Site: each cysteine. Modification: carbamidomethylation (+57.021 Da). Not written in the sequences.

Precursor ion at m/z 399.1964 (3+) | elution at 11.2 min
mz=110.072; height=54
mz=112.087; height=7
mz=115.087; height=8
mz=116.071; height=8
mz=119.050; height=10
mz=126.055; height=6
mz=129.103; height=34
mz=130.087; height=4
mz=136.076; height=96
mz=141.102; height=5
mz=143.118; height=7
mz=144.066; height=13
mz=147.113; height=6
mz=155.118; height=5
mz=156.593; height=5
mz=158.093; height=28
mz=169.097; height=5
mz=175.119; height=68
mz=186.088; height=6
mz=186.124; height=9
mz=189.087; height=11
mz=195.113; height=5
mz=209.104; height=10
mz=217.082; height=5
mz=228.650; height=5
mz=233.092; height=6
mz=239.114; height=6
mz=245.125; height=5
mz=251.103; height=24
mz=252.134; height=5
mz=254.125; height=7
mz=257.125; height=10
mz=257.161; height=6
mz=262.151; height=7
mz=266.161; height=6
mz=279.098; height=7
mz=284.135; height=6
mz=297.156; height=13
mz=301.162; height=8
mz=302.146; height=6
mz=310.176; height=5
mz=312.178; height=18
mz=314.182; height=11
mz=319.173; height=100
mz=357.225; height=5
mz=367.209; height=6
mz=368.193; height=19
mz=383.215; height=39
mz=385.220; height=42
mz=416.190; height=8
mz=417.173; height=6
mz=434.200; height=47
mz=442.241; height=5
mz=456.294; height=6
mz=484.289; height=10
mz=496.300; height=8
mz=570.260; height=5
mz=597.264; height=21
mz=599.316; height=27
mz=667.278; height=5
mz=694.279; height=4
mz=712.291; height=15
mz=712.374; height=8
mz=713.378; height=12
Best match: KGQAVDYDGSR, probability 99%
Modified residues: none; Formula: C49H78N16O19; Calculated mass: 1194.5629 Da; Precursor mass error: +3.7 ppm; Matched intensity: 64%; Cleavages seen: 9 of 10; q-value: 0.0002; Neutral mass: 1194.567 Da
Fragment ions: y3 319.173, imm Y 136.076, y1 175.119, y4 434.200, b4 385.220, y1-NH3 158.093, b6 599.316, internal-DY-CO 251.103, y5 597.264, b4-NH3 368.193, y6 712.291, b3-NH3 297.156, b3 314.182, internal-GQA 257.125, b5 484.289, b2 186.124, y4-H2O 416.190, y3-H2O 301.162, imm R-NH3 112.087, y2 262.151, internal-DY 279.098, a5 456.294, y3-NH3 302.146, y4-NH3 417.173, internal-GQ 186.088, b4-H2O 367.209, y2-NH3 245.125, a4 357.225, b2-NH3 169.097, y6-H2O 694.279

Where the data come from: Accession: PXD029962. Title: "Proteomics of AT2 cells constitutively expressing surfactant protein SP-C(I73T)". Derived from Mus musculus. AT2 cells isolated, proteins extracted by MPLEx, reduced, alkylated, trypsin digested, C18 desalted; nanoLC (70 cm C18) on Q Exactive HF-X, data-dependent HCD, label-free. The sample: strain: C57BL/6J; material: isolated lung alveolar type 2 cells; genotype: wild type (WT/CreERT). Proteolysis: trypsin. For these spectra the fragmentation method was HCD.